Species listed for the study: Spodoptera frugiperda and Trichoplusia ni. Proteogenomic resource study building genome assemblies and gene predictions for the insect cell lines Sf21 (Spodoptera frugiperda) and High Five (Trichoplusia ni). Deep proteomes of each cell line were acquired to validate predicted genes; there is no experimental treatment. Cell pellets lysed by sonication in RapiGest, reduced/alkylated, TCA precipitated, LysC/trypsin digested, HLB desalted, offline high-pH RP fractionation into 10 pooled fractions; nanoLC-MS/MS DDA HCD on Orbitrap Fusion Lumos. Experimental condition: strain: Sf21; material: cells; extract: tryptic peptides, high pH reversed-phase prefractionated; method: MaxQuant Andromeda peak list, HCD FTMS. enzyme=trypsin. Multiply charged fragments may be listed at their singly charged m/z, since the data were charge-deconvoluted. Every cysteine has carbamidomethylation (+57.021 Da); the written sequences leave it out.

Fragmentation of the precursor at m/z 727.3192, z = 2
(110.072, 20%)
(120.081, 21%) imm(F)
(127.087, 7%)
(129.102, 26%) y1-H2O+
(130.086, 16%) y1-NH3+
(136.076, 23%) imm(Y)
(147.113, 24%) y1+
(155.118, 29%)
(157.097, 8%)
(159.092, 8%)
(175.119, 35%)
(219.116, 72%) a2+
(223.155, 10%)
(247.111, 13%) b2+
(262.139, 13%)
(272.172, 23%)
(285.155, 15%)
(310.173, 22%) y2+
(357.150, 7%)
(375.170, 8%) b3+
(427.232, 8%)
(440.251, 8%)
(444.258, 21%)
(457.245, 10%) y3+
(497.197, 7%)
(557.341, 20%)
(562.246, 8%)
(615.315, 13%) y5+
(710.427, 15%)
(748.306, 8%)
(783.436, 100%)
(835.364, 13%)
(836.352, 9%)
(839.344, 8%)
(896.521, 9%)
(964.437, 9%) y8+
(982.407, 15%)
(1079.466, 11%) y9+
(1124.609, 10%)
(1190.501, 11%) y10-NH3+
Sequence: M[Oxidation]VQN[Deamidated]EGYGTFYK
ID confidence: 99%
Lower-ranked matches: none in contention
Bonds covered: 7 of 11
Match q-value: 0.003
Precursor neutral mass: 1452.624 Da
Residues the ladder does not order: M1-V2, E5-Y7, G8-T9